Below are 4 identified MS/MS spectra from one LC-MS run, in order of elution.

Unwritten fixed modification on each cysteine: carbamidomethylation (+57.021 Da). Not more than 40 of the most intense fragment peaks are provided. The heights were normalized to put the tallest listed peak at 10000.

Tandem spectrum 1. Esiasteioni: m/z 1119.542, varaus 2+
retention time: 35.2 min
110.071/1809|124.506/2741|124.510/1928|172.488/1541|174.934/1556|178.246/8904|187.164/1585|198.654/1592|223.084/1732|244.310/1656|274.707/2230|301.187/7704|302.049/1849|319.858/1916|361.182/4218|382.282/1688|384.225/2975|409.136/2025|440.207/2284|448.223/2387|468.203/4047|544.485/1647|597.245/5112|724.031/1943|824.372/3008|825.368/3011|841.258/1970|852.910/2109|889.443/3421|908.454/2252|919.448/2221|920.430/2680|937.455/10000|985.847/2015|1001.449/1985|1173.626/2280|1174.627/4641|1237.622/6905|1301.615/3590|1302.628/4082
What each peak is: 110.071 = Imm-H, 301.187 = y3, 384.225 = y4-CH4SO, 440.207 = a4, 448.223 = y4, 468.203 = b4, 597.245 = b5, 824.372 = b7, 825.368 = b7 isotope, 889.443 = y9, 919.448 = b8-H2O, 920.430 = b8-NH3, 937.455 = b8, 1237.622 = y13-CH4SO, 1301.615 = y13, 1302.628 = y13 isotope
Match: CGLHEINLPPM[+15.9949]APGSSIM[+15.9949]PGK
Certainty: fairly high, 90%
Elemental formula: C95H156N26O30S3
Explained intensity: 53%

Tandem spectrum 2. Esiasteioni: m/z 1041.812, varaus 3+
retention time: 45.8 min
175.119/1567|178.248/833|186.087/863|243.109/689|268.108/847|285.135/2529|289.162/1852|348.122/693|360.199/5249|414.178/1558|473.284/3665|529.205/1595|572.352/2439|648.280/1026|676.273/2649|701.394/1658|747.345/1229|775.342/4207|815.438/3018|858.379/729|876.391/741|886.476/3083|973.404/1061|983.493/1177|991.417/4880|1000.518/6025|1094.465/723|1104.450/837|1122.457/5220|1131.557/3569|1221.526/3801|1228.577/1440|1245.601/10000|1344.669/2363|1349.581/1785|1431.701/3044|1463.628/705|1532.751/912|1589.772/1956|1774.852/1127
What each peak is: 175.119 = y1, 186.087 = QG internal, 243.109 = QGG internal, 285.135 = b2, 289.162 = y2, 348.122 = TDM internal, 360.199 = y3, 414.178 = b3, 473.284 = y4, 529.205 = b4, 572.352 = y5, 648.280 = a5, 676.273 = b5, 701.394 = y6, 747.345 = a6, 775.342 = b6, 815.438 = y7, 858.379 = b7-H2O, 876.391 = b7, 886.476 = y8, 973.404 = b8-H2O, 983.493 = y9-NH3, 991.417 = b8, 1000.518 = y9, 1094.465 = a9, 1104.450 = b9-H2O, 1122.457 = b9, 1131.557 = y10, 1221.526 = b10, 1228.577 = y11-NH3, 1245.601 = y11, 1344.669 = y12, 1349.581 = b11, 1431.701 = y13, 1463.628 = b13, 1532.751 = y14, 1589.772 = y15, 1774.852 = y18
Match: FHEDFVTDMVQGGAGTSVNMNANEVIANR
Certainty: high, 99%
Elemental formula: C131H203N39O46S2
Explained intensity: 98%

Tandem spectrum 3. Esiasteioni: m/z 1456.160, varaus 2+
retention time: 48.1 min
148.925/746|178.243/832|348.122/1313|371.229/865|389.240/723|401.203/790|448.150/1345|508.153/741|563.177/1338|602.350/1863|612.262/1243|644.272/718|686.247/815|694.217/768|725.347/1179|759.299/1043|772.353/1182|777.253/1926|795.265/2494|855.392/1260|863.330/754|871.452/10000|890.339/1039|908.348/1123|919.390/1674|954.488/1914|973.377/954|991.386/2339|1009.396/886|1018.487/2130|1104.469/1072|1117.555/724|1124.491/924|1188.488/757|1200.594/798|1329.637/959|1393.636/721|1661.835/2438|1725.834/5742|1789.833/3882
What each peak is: 348.122 = b3, 371.229 = y3-H2O, 389.240 = y3, 401.203 = TGEI internal, 448.150 = CTGE internal, 508.153 = b4, 602.350 = y5, 612.262 = PGDNVE internal, 777.253 = b7-H2O, 795.265 = b7, 871.452 = y8, 890.339 = b8-H2O, 908.348 = b8, 954.488 = y9-CH4SO, 991.386 = b9-H2O, 1009.396 = b9, 1018.487 = y9, 1104.469 = b10-H2O, 1117.555 = y10, 1200.594 = y11-CH4SO, 1329.637 = y12-CH4SO, 1393.636 = y12, 1725.834 = y16-CH4SO, 1789.833 = y16
Match: TMDCTGEITLPEGIEM[+15.9949]VM[+15.9949]PGDNVEIK
Certainty: fairly high, 90%
Elemental formula: C120H199N29O46S4
Explained intensity: 73%

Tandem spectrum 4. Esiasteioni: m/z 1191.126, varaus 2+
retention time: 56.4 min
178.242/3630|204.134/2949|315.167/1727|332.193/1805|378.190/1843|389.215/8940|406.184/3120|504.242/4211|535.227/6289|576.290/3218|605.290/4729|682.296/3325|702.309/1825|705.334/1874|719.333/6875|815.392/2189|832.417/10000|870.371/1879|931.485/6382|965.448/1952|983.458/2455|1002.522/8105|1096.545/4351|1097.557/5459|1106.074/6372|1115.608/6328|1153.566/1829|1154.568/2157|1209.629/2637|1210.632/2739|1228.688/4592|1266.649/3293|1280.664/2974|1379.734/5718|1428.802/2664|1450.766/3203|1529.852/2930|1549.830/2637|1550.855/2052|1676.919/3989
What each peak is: 204.134 = y2, 315.167 = y3-NH3, 332.193 = y3, 389.215 = y4, 406.184 = PNGH internal, 504.242 = y5, 535.227 = PNGHE internal, 576.290 = b6, 605.290 = y6, 682.296 = PNGHEF internal, 702.309 = y7-NH3, 705.334 = b7, 719.333 = y7, 815.392 = y8-NH3, 832.417 = y8, 931.485 = y9, 1002.522 = y10, 1097.557 = y21-NH3++, 1106.074 = y21++, 1115.608 = y11, 1153.566 = b11, 1154.568 = b11 isotope, 1228.688 = y12, 1266.649 = b12, 1379.734 = b13, 1428.802 = y14, 1450.766 = b14, 1529.852 = y15, 1549.830 = b15, 1676.919 = y16
Match: GIPNGHEFTSLLLAVLNTDGQGK
Certainty: high, 99%
Elemental formula: C105H169N29O34
Explained intensity: 83%

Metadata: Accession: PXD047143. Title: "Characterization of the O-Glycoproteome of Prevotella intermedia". The origin of the sample is Prevotella intermedia ATCC 25611 = DSM 20706. Recorded for this sample: strain: ATCC 25611. Protein digestion was performed with trypsin. Tandem mass spectra were obtained on Orbitrap Fusion Lumos by means of HCD fragmentation.